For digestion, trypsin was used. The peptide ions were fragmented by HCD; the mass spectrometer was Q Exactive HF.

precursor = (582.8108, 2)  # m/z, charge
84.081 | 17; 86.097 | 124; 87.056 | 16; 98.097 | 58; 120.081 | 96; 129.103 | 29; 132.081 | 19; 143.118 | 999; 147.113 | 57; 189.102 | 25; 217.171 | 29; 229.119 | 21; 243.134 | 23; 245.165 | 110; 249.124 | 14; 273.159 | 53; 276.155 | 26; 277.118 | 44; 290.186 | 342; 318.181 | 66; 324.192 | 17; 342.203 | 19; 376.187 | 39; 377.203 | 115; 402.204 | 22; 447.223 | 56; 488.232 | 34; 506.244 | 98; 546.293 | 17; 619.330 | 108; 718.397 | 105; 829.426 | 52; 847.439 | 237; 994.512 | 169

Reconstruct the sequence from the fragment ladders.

Precursor (2+) at m/z 582.8108: neutral mass 1163.607 Da.

Series: y; read from: C-terminus; start: water plus a proton (19.018):
y1 147.113: +128.095 = K
y2 276.155: +129.042 = E
y3 377.203: +101.048 = T
y4 506.244: +129.041 = E
y5 619.330: +113.086 = L/I
y6 718.397: +99.067 = V
y7 847.439: +129.042 = E
y8 994.512: +147.073 = F
Interval from the last y ion to the full peptide (MH+): 170.10 = L/I with the terminal +57.02

b ladder as read from the N-terminus, with a proton (1.007) as the base:
b? 318.181: +317.174 = an open gap
b? 447.223: +129.042 = E
b? 546.293: +99.070 = V

The match is the peptide [+57.0215]-LFEVIETEK. Its calculated mass is 1163.607 Da. Caveat: nothing in these steps tells L from I.

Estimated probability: 0.85
Peak labels:
147.11 y1
276.16 y2
377.20 y3
506.24 y4
619.33 y5
718.40 y6
847.44 y7
994.51 y8
318.18 b2
447.22 b3
546.29 b4
129.10 y1-H2O
488.23 y4-H2O
829.43 y7-H2O
143.12 a1
290.19 a2
229.12 int(EV)
243.13 int(IE)
249.12 int(FE-CO)
277.12 int(FE)
324.19 int(EVI-H2O)
342.20 int(EVI)
376.19 int(FEV)
84.08 Imm-K-NH3
86.10 Imm-L/I
120.08 Imm-F